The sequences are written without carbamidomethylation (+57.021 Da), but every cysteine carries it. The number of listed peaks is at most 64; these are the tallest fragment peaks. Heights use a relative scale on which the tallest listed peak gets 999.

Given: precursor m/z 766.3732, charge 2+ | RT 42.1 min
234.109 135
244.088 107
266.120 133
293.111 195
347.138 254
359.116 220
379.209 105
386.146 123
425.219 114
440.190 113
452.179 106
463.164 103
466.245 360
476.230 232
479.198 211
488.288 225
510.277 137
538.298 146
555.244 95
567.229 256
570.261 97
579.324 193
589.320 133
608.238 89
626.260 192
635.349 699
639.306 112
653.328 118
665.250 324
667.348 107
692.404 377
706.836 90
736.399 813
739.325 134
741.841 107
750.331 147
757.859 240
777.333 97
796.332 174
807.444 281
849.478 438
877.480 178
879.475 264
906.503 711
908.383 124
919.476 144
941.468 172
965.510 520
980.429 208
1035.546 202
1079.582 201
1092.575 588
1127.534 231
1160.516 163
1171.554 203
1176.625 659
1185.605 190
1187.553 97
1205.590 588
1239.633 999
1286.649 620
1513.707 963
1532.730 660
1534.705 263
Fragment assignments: 488.288 y4; 635.349 y5; 736.399 y6; 849.478 y7; 906.503 y8; 1035.546 y9; 1092.575 y10; 1239.633 y11; 293.111 b2; 440.190 b3; 479.198 b4-H2O; 608.238 b5-H2O; 665.250 b6-H2O; 757.859 prec-NH3++
Proposed sequence: EYFGEGITFINNK, high
Mods: none
Molecular formula: C71H102N16O22
Calculated mass: 1530.7355 Da
Bonds covered: 8 of 12
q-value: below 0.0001
Protein match: Glutamine cyclotransferase (Fjoh_4569, A5FB48)
Protein's organism: Flavobacterium johnsoniae
Probably mixed in: NMTGYSANLISGFR (2+), giving 347.138 b3; 379.209 y3; 579.324 y5; 692.404 y6

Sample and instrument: The sample material stems from Flavobacterium johnsoniae. Membranes pelleted by ultracentrifugation, inner membrane solubilized with N-lauroylsarcosine; FASP trypsin digestion; nanoElute2 60 min gradient, C18 25 cm column; timsTOF Pro PASEF; PEAKS label-free quantification. Proteolytic enzyme: trypsin. Analysis was carried out on timsTOF Pro.